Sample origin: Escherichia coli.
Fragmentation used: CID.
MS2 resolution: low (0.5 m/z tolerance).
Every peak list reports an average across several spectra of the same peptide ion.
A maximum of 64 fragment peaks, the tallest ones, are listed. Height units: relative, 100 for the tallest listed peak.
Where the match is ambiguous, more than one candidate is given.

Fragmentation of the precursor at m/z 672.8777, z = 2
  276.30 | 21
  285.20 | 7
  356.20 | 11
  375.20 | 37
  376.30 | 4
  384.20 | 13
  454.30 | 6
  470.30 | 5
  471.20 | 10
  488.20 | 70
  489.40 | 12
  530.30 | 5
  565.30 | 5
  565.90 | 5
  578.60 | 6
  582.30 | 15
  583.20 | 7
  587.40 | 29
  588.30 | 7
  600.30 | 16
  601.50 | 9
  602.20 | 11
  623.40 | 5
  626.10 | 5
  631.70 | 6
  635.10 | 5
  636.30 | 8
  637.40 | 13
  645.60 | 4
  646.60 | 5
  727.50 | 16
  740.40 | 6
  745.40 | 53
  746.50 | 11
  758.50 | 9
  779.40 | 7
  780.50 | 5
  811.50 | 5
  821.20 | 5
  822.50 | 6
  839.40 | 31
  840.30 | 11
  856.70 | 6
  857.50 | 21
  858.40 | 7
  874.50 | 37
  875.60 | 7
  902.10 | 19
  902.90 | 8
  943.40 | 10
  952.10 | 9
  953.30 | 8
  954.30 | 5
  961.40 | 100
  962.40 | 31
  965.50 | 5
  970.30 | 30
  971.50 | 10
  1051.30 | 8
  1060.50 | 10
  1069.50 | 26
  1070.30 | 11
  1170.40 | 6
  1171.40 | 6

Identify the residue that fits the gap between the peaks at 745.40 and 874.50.
The two peaks differ by 129.10; this matches glutamate (E), residue mass 129.04.

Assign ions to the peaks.
y2 +TR (276.30), y3 +V (375.20), y4 +L (488.20), y5 +V (587.40), y7 +AS (745.40), y8 +E (874.50), y9 +S (961.40), y10 +V (1060.50), b3 +GLN (285.20), b4 +V (384.20), b5 +S (471.20), b6 +E (600.30), b8 +AS (758.50), b9 +V (857.50), b10 +L (970.30), b11 +V (1069.50), y4-H2O (470.30), y7-H2O (727.50), y9-H2O (943.40), b5-NH3 (454.30), b6-H2O (582.30), b8-H2O (740.40), b9-H2O (839.40), a4 (356.20), y3 iso1 (376.30), y4 iso1 (489.40), y5 iso1 (588.30), y7 iso1 (746.50), b9-H2O iso1 (840.30), b9 iso1 (858.40), y8 iso1 (875.60), y9 iso1 (962.40), b11 iso1 (1070.30)

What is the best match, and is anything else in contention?
GLNVSEASVLVTR
Confidence: firm
Runners-up: n/a

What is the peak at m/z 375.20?
The peak at m/z 375.20 is the ion y3, which here means the last 3 residues (VTR), charge 1+.

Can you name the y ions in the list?
y2, y3, y4, y5, y7, y8, y9 and y10.

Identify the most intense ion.
At m/z 961.40 the ion is y9, which denotes the last 9 residues (SEASVLVTR), charge 1+.